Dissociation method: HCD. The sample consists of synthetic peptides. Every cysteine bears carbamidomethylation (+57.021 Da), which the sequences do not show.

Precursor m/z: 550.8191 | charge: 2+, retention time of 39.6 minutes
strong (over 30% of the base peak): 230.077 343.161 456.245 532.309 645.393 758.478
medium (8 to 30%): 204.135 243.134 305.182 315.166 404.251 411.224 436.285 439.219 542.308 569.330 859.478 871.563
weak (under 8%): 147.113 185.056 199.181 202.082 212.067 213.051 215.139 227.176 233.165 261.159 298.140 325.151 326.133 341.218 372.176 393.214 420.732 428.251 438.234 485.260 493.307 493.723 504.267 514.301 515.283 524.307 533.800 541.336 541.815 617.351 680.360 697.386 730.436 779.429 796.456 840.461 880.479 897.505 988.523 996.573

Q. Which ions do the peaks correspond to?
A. y1 at 147.113, int. LL-CO at 199.181, a2 at 202.082, y2 at 204.135, b2-H2O at 212.067, b2-NH3 at 213.051, int. LL at 227.176, b2 at 230.077, y3 at 305.182, a3 at 315.166, b3-H2O at 325.151, b3-NH3 at 326.133, int. NLL at 341.218, b3 at 343.161, y4 at 404.251, a4 at 428.251, y8++ at 436.285, b4-H2O at 438.234, b4-NH3 at 439.219, b4 at 456.245, y9++ at 493.307, y5-H2O at 514.301, y5-NH3 at 515.283, y5 at 532.309, a5 at 541.336, p-H2O++ at 541.815, p-NH3++ at 542.308, b5 at 569.330, y6 at 645.393, b6-NH3 at 680.360, b6 at 697.386, y7 at 758.478, b7-NH3 at 779.429, b7 at 796.456, y8 at 871.563, b8-NH3 at 880.479, b8 at 897.505

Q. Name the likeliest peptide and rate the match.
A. DNLLIQVTGK - very high, 99%

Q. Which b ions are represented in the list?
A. b2, b3, b4, b5, b6, b7 and b8.

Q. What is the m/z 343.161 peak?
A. The ion observed at m/z 343.161 is b3. It represents the first 3 residues (DNL), charge 1+.

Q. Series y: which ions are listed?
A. y1, y2, y3, y4, y5, y6, y7, y8 and y9.

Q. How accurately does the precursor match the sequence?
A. Calculation gives m/z 550.8191, hence an error of -0.1 ppm.